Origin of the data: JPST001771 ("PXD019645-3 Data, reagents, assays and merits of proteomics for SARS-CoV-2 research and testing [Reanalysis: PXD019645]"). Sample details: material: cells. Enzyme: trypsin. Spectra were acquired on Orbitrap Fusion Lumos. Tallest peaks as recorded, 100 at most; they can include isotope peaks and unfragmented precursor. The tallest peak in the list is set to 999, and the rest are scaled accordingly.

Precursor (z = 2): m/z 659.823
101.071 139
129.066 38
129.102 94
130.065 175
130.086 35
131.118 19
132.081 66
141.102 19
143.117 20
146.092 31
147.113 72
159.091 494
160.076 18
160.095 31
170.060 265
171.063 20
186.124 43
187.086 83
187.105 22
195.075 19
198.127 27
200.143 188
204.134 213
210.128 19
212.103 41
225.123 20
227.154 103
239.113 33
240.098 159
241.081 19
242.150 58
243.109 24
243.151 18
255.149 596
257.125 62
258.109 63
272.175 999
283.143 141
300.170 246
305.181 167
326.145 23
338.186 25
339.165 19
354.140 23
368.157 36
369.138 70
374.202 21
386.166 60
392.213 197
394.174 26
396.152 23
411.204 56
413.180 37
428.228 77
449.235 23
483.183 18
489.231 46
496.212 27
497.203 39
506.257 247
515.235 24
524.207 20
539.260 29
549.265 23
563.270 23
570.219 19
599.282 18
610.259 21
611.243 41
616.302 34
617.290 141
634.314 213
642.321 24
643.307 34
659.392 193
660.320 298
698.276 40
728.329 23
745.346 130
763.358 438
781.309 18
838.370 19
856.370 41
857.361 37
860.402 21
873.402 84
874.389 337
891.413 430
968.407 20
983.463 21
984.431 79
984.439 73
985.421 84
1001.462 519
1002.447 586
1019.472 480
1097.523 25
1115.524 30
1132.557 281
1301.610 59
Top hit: WLQQEQNSTGK (firm)
Elemental formula: C56H87N17O20 | Calculated monoisotopic mass: 1317.6313 Da | Intensity explained: 67% | Cleavages seen: 10 of 10 | Neutral mass: 1317.631 Da | Order taken from the database: none
Labelled peaks: immonium Q (101.071) | y1-H2O (129.102) | y1-NH3 (130.086) | y1 (147.113) | immonium W (159.091) | immonium W+i (160.095) | y2-H2O (186.124) | y2-NH3 (187.105) | y2 (204.134) | QE-H2O internal (240.098) | LQ internal (242.150) | QN internal (243.109) | LQ internal+i (243.151) | QQ internal (257.125) | QE internal (258.109) | a2 (272.175) | b2 (300.170) | y3 (305.181) | QQE-H2O internal (368.157) | y4-H2O (374.202) | QQE internal (386.166) | y4 (392.213) | b3-NH3 (411.204) | b3 (428.228) | y5-NH3 (489.231) | y5 (506.257) | b4-NH3 (539.260) | y6-H2O (616.302) | y6-NH3 (617.290) | y6 (634.314) | y7-H2O (745.346) | y7 (763.358) | y8-H2O (873.402) | y8-NH3 (874.389) | y8 (891.413) | y9-H2O (1001.462) | y9-NH3 (1002.447) | y9 (1019.472) | y10 (1132.557)